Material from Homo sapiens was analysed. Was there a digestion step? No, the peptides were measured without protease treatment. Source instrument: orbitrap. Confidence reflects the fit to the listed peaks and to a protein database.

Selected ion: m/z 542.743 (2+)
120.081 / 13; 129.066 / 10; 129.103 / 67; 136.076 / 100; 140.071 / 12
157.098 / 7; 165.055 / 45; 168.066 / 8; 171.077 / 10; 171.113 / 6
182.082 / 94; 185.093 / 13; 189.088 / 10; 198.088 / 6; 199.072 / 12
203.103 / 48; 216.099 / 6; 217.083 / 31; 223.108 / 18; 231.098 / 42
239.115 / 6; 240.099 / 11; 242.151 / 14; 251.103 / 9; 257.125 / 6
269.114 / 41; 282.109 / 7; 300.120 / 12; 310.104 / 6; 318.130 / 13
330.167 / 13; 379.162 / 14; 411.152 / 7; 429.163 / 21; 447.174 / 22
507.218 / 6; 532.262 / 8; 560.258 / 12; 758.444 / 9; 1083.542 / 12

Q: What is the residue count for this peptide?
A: Length: 9 residues.

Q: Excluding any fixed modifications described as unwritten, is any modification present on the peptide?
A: Nope.

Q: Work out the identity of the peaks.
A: 182.082 (y(1)), 269.114 (y(2)), 231.098 (b(2)), 318.130 (b(3)), 447.174 (b(4)), 560.258 (b(5)), 251.103 (y(2)-H2O), 379.162 (y(3)-H2O), 507.218 (y(4)-H2O), 300.120 (b(3)-H2O), 429.163 (b(4)-H2O), 203.103 (a(2)), 532.262 (a(5)), 189.088 (int(ES-CO)), 198.088 (int(QS-H2O)), 199.072 (int(ES-H2O)), 216.099 (int(QS)), 217.083 (int(ES)), 242.151 (int(LQ)), 257.125 (int(QQ)), 330.167 (int(SEL)), 136.076 (imm(Y))

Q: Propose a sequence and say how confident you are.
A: TESELQQSY [0.99]

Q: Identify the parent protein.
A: Zinc finger ZZ-type and EF-hand domain-containing protein 1 (ZZEF1, O43149), residues 2571 to 2579.

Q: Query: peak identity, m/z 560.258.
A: The annotation at m/z 560.258 is b(5), which stands for the first 5 residues (TESEL), charge 1+.

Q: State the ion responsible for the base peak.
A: The peak at m/z 136.076 is imm(Y): the immonium ion of tyrosine.

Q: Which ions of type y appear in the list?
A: y1 and y2.